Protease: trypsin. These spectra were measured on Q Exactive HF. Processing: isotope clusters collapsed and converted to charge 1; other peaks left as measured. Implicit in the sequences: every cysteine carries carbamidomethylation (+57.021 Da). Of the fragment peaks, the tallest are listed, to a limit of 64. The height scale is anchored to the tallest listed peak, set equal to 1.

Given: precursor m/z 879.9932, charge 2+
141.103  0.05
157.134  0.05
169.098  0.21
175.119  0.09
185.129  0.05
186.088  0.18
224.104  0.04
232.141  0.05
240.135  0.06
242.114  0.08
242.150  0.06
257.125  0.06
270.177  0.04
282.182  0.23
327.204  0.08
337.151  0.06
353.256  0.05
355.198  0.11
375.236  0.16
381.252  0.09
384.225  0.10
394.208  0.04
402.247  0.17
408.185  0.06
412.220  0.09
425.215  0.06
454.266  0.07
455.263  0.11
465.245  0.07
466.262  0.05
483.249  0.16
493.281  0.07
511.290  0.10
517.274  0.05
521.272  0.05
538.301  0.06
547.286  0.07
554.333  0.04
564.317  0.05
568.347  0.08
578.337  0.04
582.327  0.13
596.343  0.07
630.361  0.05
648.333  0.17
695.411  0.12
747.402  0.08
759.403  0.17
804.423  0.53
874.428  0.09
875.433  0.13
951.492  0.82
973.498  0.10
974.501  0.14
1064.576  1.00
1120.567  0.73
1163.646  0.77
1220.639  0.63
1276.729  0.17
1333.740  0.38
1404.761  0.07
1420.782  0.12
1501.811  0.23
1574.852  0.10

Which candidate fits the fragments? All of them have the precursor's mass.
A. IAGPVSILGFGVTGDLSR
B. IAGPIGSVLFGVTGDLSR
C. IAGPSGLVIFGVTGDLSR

Result: C, IAGPSGLVIFGVTGDLSR. b and y ions matched: 11 for A, 16 for B and 18 for C.

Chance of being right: 0.99
Ions assigned:
175.119  y1
375.236  y3
547.286  y5
648.333  y6
747.402  y7
804.423  y8
951.492  y9
1064.576  y10
1163.646  y11
582.327  y11^2
1276.729  y12
1333.740  y13
1420.782  y14
1574.852  y16
185.129  b2
242.150  b3
596.343  b7
695.411  b8
630.361  y12-NH3^2
465.245  b6-H2O
578.337  b7-H2O
157.134  a2
568.347  a7
224.104  int(GPS-H2O)
242.114  int(GPS)
355.198  int(PSGL)
454.266  int(PSGLV)